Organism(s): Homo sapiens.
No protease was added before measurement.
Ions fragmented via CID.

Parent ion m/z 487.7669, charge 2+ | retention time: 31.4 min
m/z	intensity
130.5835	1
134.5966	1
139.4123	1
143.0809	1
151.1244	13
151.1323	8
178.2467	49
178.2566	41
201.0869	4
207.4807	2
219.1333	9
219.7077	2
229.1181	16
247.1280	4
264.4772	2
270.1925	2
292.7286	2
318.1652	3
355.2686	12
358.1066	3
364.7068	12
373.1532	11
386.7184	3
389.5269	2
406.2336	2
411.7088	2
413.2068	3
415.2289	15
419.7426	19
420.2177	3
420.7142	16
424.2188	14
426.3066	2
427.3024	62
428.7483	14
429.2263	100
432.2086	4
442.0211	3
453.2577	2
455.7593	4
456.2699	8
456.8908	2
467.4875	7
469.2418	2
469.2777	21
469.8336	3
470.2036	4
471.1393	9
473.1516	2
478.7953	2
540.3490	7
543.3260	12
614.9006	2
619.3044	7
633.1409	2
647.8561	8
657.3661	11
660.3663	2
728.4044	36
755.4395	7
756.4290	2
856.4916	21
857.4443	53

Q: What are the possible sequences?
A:
* RLSSVNAEV (0.99)

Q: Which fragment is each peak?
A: [(429.2263, "b8^2"), (857.4443, "b8"), (728.4044, "b7"), (229.1181, "y2-H2O"), (420.7142, "b8-NH3^2"), (543.3260, "b5"), (364.7068, "b7^2"), (657.3661, "b6"), (247.1280, "y2"), (432.2086, "y4"), (420.2177, "b8-H2O^2"), (318.1652, "y3"), (270.1925, "b2")]

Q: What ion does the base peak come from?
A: m/z 429.2263 is identified as b8^2, representing the first 8 residues (RLSSVNAE), charge 2+.